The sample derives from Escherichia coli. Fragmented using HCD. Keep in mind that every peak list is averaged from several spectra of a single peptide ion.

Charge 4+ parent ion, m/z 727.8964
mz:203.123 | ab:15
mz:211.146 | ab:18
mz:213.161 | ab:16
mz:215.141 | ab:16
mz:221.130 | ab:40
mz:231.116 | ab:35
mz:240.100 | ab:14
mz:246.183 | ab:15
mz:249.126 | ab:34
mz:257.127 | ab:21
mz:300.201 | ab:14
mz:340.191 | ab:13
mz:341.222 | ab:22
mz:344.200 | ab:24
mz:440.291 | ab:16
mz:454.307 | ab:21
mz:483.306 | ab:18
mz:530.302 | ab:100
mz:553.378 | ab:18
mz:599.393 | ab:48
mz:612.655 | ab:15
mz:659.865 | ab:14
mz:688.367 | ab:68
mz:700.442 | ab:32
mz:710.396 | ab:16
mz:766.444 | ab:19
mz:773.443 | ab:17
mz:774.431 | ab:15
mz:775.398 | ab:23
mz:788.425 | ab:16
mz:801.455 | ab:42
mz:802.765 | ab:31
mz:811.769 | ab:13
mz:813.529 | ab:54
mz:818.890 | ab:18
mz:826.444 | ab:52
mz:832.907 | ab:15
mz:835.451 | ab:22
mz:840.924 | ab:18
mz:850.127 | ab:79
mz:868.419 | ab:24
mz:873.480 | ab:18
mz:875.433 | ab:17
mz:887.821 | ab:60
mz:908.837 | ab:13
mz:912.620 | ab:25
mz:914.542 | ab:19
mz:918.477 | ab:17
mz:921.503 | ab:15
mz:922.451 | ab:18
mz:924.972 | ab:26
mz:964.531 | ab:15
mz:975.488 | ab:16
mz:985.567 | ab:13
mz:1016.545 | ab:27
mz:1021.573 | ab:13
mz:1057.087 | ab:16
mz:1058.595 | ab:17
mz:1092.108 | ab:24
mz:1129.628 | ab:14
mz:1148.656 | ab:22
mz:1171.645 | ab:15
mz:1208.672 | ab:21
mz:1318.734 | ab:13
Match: NAAEQVLAALHSHPLGKDAALIGEVVER - very likely, 90%
Modifications: none
Explained intensity: 17%
Bond coverage: 9 of 27
Source protein: Carbamoyl dehydratase HypE (hypE, P24193)
Location: 282-309
Species: Escherichia coli
What each peak is:
688.367  y(6)
801.455  y(7)
914.542  y(8)
985.567  y(9)
1171.645  y(11)
964.531  y(18)(2+)
1092.108  y(21)(2+)
1148.656  y(22)(2+)
257.127  b(3)
240.100  b(3)-17
918.477  b(18)-17(2+)